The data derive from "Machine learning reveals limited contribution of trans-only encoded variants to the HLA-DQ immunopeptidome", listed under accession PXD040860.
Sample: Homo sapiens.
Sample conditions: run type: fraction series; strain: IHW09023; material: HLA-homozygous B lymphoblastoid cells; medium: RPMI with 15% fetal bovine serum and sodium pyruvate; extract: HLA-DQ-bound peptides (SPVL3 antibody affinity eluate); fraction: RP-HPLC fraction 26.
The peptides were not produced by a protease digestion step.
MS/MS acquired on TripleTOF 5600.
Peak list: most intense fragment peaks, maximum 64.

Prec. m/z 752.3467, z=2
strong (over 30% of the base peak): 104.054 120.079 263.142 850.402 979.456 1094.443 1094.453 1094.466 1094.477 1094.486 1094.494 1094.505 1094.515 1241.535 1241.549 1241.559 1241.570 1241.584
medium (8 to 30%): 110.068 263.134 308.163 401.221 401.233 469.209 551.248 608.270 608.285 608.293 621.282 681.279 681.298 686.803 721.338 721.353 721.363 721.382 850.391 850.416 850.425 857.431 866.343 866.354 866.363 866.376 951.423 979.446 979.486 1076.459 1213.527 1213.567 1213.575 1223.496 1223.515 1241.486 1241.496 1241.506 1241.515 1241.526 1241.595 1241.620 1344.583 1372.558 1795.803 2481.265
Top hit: DLGQHGLEEDFML (near certain)
Formula: C65H98N16O23S | Precursor mass error: +5.1 ppm | Explained intensity: 31% | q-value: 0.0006 | Source protein: Serglycin (SRGN, P10124) | Neutral mass: 1502.679 Da | Residues the ladder does not order: D1-H5
Identified fragments: {"120.08": "Imm-F", "1094.48": "b10", "1241.55": "b11", "263.14": "y2", "850.40": "b8", "104.05": "Imm-M", "721.36": "b7", "979.45": "b9", "608.29": "b6", "1344.58": "a12", "1372.56": "b12", "1223.52": "b11-H2O", "621.28": "b11++", "1076.46": "b10-H2O", "686.80": "b12++", "551.25": "b5"}